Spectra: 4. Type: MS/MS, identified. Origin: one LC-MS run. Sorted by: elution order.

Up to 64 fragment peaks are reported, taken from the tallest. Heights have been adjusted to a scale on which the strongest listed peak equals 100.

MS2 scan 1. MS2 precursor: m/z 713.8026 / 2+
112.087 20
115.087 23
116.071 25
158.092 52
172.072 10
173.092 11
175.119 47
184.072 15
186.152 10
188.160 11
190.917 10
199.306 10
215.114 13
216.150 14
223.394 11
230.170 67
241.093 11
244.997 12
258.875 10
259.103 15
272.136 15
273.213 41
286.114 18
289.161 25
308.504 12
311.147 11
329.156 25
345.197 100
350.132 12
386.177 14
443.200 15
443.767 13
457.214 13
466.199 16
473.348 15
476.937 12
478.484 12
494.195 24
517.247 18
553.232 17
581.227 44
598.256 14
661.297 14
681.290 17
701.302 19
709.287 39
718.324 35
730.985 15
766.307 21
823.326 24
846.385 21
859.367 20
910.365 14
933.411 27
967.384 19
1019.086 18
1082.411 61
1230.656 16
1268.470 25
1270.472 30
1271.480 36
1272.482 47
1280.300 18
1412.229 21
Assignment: [+229.1629]-DC[+45.9877]SQGGSGGGGGGR
P(correct): 0.90
Fragment annotation: 175.119 [y1]; 289.161 [y3]; 517.247 [y7]; 661.297 [y9]; 718.324 [y10]; 846.385 [y11]; 933.411 [y12]; 1082.411 [y13]; 345.197 [b1]; 494.195 [b2]; 581.227 [b3]; 709.287 [b4]; 766.307 [b5]; 823.326 [b6]; 910.365 [b7]; 967.384 [b8]; 158.092 [y1-NH3]; 215.114 [y2-NH3]; 272.136 [y3-NH3]; 329.156 [y4-NH3]; 386.177 [y5-NH3]; 443.200 [y6-NH3]; 701.302 [y10-NH3]; 466.199 [a2]; 553.232 [a3]; 681.290 [a4]; 172.072 [GGG internal]; 259.103 [GGSG internal]; 112.087 [imm. R-NH3]; 230.170 [cleaved tag]

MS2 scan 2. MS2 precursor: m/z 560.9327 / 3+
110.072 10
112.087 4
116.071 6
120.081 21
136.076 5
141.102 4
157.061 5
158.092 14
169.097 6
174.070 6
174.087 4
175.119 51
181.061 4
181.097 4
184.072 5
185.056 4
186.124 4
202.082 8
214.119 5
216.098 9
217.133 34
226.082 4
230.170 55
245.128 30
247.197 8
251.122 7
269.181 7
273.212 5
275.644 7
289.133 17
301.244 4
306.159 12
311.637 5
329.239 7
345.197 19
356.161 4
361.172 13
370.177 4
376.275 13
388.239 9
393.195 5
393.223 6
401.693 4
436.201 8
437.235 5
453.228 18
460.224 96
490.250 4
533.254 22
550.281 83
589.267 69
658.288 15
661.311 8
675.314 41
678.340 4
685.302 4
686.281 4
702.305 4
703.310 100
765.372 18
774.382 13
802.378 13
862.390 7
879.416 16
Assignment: (+229.16)-DDENVNSQPFMR
P(correct): 0.99
Fragment annotation: 175.119 [y1]; 306.159 [y2]; 453.228 [y3]; 550.281 [y4]; 275.644 [y4 2+]; 678.340 [y5]; 765.372 [y6]; 879.416 [y7]; 345.197 [b1]; 460.224 [b2]; 589.267 [b3]; 703.310 [b4]; 802.378 [b5]; 158.092 [y1-NH3]; 289.133 [y2-NH3]; 436.201 [y3-NH3]; 533.254 [y4-NH3]; 661.311 [y5-NH3]; 862.390 [y7-NH3]; 685.302 [b4-H2O]; 686.281 [b4-NH3]; 675.314 [a4]; 774.382 [a5]; 174.087 [NS-CO internal]; 184.072 [NS-H2O internal]; 186.124 [NV-CO internal]; 202.082 [NS internal]; 214.119 [NV internal]; 216.098 [SQ internal]; 217.133 [PF-CO internal]; 245.128 [PF internal]; 112.087 [imm. R-NH3]; 120.081 [imm. F]; 230.170 [cleaved tag]

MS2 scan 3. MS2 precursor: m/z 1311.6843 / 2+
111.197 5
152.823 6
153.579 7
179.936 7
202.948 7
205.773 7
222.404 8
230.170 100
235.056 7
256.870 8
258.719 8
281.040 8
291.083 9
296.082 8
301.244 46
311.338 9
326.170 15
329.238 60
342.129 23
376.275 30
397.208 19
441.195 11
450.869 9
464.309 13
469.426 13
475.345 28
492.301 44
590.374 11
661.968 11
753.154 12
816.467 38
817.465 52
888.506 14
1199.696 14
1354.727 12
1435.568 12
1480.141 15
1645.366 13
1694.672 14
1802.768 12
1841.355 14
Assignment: (+229.16)-VYPLDAVYDTPEDVPEDVK(+229.16)
P(correct): 0.90
Fragment annotation: 376.275 [y1]; 475.345 [y2]; 590.374 [y3]; 816.467 [y5]; 329.238 [b1]; 492.301 [b2]; 817.465 [b5]; 888.506 [b6]; 301.244 [a1]; 464.309 [a2]; 326.170 [PLD internal]; 342.129 [PED internal]; 397.208 [PLDA internal]; 441.195 [PEDV internal]; 230.170 [cleaved tag]

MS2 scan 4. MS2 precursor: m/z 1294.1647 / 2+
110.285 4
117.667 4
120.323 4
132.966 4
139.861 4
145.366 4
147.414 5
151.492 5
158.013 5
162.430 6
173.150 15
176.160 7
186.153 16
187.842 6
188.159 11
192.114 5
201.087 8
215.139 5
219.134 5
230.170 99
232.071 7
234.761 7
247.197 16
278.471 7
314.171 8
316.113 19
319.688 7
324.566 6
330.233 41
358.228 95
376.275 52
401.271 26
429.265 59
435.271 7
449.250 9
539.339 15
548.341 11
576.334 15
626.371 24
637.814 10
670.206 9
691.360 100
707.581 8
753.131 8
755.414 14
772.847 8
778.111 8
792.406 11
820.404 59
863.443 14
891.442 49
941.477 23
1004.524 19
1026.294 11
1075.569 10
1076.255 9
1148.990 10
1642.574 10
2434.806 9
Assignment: (+229.16)-QAFDEAIAELDTLGEESYK(+229.16)
P(correct): 0.99
Fragment annotation: 376.275 [y1]; 539.339 [y2]; 626.371 [y3]; 755.414 [y4]; 941.477 [y6]; 792.406 [y12 2+]; 358.228 [b1]; 429.265 [b2]; 576.334 [b3]; 691.360 [b4]; 820.404 [b5]; 891.442 [b6]; 1004.524 [b7]; 1075.569 [b8]; 330.233 [a1]; 401.271 [a2]; 548.341 [a3]; 863.443 [a6]; 201.087 [EA internal]; 215.139 [TL internal]; 314.171 [EAI internal]; 316.113 [DEA internal]; 230.170 [cleaved tag]

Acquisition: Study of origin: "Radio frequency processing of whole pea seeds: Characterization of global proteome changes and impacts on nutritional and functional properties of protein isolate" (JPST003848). The sample is from Lathyrus oleraceus subsp. oleraceus. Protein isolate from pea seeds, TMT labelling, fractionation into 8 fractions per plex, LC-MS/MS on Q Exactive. Experimental condition: material: seed protein isolate. The protein sample was treated with trypsin for digestion. Spectra from Q Exactive, fragmentation method HCD.